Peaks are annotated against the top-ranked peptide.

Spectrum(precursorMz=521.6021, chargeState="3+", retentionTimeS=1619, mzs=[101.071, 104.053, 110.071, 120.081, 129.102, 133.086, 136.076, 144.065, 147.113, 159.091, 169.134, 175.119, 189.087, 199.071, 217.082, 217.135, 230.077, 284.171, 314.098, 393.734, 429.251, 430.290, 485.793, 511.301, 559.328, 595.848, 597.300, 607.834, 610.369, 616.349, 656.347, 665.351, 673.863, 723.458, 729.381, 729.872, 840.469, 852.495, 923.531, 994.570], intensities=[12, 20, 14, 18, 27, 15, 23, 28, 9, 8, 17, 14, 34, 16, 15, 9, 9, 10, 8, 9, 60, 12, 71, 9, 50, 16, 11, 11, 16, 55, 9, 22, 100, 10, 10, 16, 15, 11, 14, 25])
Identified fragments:
673.863,y11²⁺
485.793,y8²⁺
429.251,y7²⁺
616.349,y10²⁺
559.328,y9²⁺
189.087,a2
665.351,y11-NH3²⁺
120.081,imm. F
199.071,b2-H2O
217.082,b2
840.469,y7-NH3
175.119,y1
430.290,y3
101.071,imm. Q
607.834,y10-NH3²⁺
656.347,y5-NH3
230.077,int. DN
393.734,y6²⁺
314.098,b3-H2O
First choice: DTDNFIALQDRVR
Confidence: 99%
Chemical formula: C66H107N21O23 | Calculated monoisotopic mass: 1561.7849 Da | Mass error: -0.3 ppm | Cleavages seen: 8 of 12 | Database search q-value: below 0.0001 | Source protein: N-acetylmuramoyl-L-alanine amidase (Amuc_0664, B2UPW6) | Position in protein: 177-189 | Organism: Akkermansia muciniphila | Residues whose order the peaks leave open: D1-T2, L8-D10, R11-V12
Probably co-isolated: MDQPVAAEIVNLHK (3+), giving y1 147.113, y2 284.171, y4 511.301, y5 610.369, y7 852.495, y8 923.531, y9 994.570

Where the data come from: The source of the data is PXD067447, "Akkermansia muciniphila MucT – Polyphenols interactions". The sample is from Akkermansia muciniphila ATCC BAA-835. Sample details: strain: MucT (ATCC BAA-835); material: cells; medium: basal medium; treatment: vehicle control; time: 21 h. The proteins were cleaved with trypsin. Recorded with HCD fragmentation (instrument: Orbitrap Exploris 480).